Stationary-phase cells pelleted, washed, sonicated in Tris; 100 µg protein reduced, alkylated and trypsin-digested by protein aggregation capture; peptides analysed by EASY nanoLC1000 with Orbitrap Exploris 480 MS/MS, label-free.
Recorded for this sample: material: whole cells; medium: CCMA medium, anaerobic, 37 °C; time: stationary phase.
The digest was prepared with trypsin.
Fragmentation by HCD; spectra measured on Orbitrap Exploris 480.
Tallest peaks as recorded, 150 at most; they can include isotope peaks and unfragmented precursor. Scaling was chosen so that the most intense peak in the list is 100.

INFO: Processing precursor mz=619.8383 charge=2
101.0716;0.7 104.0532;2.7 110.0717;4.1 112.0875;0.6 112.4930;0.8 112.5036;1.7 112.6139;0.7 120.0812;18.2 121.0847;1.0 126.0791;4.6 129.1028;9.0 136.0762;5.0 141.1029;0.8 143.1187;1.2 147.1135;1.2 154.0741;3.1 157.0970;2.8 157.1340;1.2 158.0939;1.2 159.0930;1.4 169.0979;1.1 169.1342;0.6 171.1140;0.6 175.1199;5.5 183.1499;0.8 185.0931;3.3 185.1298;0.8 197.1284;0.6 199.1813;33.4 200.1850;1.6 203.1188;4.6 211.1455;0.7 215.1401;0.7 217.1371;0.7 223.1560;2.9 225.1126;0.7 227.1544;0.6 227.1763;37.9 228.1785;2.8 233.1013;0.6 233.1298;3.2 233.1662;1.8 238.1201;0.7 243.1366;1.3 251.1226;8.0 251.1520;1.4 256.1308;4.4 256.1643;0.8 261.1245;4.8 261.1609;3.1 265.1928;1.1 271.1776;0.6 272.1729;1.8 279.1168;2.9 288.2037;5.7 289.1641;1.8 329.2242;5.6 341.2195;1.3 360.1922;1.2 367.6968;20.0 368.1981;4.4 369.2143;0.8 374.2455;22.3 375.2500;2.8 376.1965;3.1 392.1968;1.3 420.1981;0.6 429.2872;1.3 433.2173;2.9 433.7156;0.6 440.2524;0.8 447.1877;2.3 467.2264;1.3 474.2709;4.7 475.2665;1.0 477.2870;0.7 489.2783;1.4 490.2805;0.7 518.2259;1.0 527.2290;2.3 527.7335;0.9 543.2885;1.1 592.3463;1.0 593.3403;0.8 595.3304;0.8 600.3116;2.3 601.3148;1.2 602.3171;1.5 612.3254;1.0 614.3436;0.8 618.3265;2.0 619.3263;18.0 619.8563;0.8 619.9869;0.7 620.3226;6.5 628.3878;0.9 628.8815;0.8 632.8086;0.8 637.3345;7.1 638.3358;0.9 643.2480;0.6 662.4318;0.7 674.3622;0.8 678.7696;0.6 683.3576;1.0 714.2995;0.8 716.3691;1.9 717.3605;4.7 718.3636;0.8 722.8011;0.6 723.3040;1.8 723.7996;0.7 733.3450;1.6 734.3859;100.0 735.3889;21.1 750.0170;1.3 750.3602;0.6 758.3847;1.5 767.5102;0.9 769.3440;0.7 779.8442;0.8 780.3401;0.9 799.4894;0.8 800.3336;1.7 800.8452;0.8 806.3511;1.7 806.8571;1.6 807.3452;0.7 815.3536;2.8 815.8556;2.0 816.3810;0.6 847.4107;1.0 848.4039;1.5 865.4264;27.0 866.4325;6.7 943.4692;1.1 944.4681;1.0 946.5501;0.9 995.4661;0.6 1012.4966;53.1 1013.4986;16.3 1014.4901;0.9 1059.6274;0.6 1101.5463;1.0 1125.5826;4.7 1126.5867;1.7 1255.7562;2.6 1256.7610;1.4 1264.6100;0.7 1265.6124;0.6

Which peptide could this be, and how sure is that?
LLFMPYGELR, 0.99

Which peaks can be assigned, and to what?
734.3859 y6, 1012.4966 y8, 227.1763 b2, 199.1813 a2, 865.4264 y7, 374.2455 b3, 735.3889 y6 13C, 367.6968 y6^2, 120.0812 Imm-F, 1013.4986 y8 13C, 251.1226 int FM-CO, 637.3345 y5, 866.4325 y7 13C, 288.2037 y2, 175.1199 y1, 136.0762 Imm-Y, 261.1245 int PY, 717.3605 y6-NH3, 1125.5826 y9, 474.2709 y4, 368.1981 y6^2 13C, 233.1298 int PY-CO, 261.1609 int LF, 433.2173 y7^2, 279.1168 int FM, 228.1785 b2 13C, 375.2500 b3 13C, 104.0532 Imm-M, 447.1877 int PYGE, 716.3691 y6-H2O, 233.1662 int LF-CO, 1126.5867 y9 13C, 200.1850 a2 13C, 848.4039 y7-NH3, 243.1366 int EL, 158.0939 y1-NH3, 847.4107 y7-H2O, 121.0847 Imm-F 13C, 638.3358 y5 13C, 718.3636 y6-NH3 13C, 215.1401 int EL-CO, 995.4661 y8-NH3, 112.0875 Imm-R-NH3, 271.1776 y2-NH3, 433.7156 y7^2 13C

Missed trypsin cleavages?
No, none.

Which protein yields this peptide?
Flagellum-specific ATP synthase FliI (fliI, Q72FA4, Nitratidesulfovibrio vulgaris), residues 68 to 77.

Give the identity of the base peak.
Peak at m/z 734.3859, assigned y6: the last 6 residues (PYGELR), charge 1+.